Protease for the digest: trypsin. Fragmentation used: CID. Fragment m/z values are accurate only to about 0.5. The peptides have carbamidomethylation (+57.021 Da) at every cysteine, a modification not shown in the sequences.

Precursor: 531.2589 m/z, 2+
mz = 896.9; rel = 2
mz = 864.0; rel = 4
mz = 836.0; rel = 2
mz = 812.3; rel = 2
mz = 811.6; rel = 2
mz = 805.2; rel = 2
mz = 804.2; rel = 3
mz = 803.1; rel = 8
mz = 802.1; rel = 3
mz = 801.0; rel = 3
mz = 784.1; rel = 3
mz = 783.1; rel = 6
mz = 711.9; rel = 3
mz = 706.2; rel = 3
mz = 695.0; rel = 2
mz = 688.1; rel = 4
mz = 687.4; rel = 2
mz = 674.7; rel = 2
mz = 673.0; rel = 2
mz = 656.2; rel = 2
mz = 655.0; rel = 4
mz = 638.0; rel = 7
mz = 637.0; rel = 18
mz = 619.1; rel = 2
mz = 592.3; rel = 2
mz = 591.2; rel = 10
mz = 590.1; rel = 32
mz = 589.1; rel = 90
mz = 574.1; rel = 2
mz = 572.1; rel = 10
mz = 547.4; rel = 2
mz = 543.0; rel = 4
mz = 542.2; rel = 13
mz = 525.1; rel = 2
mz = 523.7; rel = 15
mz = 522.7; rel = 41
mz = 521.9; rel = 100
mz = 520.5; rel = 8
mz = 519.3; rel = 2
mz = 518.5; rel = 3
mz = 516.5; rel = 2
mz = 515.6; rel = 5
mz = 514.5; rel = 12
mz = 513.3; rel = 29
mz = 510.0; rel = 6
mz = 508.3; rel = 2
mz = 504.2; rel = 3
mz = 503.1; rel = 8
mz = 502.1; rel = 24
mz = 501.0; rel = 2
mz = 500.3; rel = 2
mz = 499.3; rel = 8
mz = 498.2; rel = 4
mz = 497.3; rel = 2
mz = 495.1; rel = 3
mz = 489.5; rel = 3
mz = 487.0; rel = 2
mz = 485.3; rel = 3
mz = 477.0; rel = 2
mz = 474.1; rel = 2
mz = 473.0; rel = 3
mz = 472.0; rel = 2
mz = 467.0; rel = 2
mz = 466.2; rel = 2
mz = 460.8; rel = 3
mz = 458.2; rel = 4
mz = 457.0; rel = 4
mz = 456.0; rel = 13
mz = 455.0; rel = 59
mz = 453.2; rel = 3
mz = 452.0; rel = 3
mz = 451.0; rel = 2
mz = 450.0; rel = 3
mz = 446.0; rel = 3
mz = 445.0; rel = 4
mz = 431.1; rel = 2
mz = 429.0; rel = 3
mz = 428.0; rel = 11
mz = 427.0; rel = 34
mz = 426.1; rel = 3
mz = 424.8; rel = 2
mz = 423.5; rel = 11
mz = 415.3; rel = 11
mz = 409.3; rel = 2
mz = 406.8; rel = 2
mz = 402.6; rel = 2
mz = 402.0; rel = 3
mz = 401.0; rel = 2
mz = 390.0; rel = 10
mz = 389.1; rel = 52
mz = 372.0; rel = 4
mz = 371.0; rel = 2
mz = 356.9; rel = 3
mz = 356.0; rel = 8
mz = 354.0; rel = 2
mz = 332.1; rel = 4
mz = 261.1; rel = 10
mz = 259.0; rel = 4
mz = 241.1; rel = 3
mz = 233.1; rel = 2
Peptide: EEDVSLGANK - near certain
Modified residues: none | Monoisotopic mass: 1060.5037 Da | Precursor error: -0.4 ppm | Neutral mass: 1060.503 Da | Order not fixed by the main ion series: D3-V4, N9-K10
Peak identities:
mz,ion
261.1,y2
332.1,y3
389.1,y4
502.1,y5
589.1,y6
259.0,b2
473.0,b4
673.0,b6
372.0,y4-NH3
572.1,y6-NH3
241.1,b2-H2O
356.0,b3-H2O
455.0,b4-H2O
542.2,b5-H2O
783.1,b8-H2O
445.0,a4
521.9,p-H2O++
390.0,y4 isotope
456.0,b4-H2O isotope
503.1,y5 isotope
543.0,b5-H2O isotope
590.1,y6 isotope
784.1,b8-H2O isotope